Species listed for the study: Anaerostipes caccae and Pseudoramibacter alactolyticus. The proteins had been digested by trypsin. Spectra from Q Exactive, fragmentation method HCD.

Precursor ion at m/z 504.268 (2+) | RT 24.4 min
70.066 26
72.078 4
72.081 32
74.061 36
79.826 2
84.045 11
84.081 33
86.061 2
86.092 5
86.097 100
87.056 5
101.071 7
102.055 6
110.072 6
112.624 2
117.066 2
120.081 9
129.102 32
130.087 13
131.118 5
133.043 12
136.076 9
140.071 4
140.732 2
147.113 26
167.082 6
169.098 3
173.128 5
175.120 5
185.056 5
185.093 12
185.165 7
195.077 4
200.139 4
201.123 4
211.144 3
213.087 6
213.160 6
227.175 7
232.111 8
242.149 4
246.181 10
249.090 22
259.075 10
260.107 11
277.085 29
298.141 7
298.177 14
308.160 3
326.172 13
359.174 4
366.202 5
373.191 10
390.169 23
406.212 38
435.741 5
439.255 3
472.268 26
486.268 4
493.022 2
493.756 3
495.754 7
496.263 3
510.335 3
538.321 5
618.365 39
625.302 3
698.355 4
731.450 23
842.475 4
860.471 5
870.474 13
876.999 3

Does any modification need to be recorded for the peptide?
Yes, this peptide carries oxidation on M1 and carbamidomethylation on C6.

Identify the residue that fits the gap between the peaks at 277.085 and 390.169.
The difference is 113.084, which corresponds to leucine or isoleucine (L/I), residue mass 113.084.

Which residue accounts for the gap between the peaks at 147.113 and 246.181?
The residue matching the gap of 99.068 is valine (V), residue mass 99.068.

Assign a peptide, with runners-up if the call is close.
M[Oxidation]EILVC[Carbamidomethyl]VK
Reliability: 99%

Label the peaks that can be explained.
72.08: V immonium | 84.05: E-H2O immonium | 84.08: K-NH3 immonium | 86.10: L/I immonium | 102.06: E immonium | 129.10: y1-H2O | 130.09: y1-NH3 | 133.04: C(cam) immonium | 147.11: y1 | 185.17: LV-CO internal | 213.09: b2-CH4SO | 213.16: LV internal | 227.18: IL internal | 232.11: VC[Carbamidomethyl]-CO internal | 246.18: y2 | 249.09: a2 | 259.08: b2-H2O | 260.11: VC[Carbamidomethyl] internal | 277.09: b2 | 326.17: b3-CH4SO | 359.17: VC[Carbamidomethyl]V internal | 373.19: LVC[Carbamidomethyl] internal | 390.17: b3 | 406.21: y3 | 439.26: b4-CH4SO | 472.27: precursor-CH4SO 2+ | 495.75: precursor-NH3 2+ | 538.32: b5-CH4SO | 618.37: y5 | 698.36: b6-CH4SO | 731.45: y6 | 842.48: y7-H2O

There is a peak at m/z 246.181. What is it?
Ion y2 is the peak at m/z 246.181: the last 2 residues (VK), charge 1+.

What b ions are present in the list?
b2 and b3.